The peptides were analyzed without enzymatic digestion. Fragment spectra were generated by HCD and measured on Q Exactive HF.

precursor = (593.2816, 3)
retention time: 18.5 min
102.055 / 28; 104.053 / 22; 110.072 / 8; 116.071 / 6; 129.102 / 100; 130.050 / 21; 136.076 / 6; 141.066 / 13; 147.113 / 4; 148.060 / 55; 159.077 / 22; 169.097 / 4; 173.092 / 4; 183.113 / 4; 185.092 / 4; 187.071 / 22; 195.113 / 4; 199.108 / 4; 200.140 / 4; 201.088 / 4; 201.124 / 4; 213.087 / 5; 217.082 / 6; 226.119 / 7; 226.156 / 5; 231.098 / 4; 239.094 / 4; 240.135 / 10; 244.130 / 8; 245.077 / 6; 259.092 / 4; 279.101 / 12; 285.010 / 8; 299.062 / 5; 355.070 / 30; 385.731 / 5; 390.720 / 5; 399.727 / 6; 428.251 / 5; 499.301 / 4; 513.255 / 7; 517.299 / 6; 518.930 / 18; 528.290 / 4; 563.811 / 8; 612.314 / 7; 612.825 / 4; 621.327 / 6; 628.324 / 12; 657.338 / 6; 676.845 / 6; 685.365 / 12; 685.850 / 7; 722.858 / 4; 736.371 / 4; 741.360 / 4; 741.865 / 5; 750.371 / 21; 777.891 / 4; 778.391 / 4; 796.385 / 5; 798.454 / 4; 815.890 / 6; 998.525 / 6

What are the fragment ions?
148.060 = y1 +E, 279.101 = y2 +M, 796.385 = y13++, 187.071 = b2 +GE, 685.365 = b6, 798.454 = b7 +L, 399.727 = b7++, 998.525 = b9 +AE, 563.811 = b10++ +K, 621.327 = b11++ +D, 685.850 = b12++ +E, 750.371 = b13++ +E, 815.890 = b14++ +M, 130.050 = y1-H2O, 390.720 = b7-H2O++, 676.845 = b12-H2O++, 741.360 = b13-H2O++, 741.865 = b13-NH3++, 159.077 = a2, 173.092 = int. AE-CO, 201.088 = int. AE, 217.082 = int. DE-CO, 231.098 = int. EE-CO, 244.130 = int. KD, 245.077 = int. DE, 259.092 = int. EE, 499.301 = int. VDRK, 102.055 = imm(E), 104.053 = imm(M)

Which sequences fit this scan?
GEVDRKLAEKDEEME (high)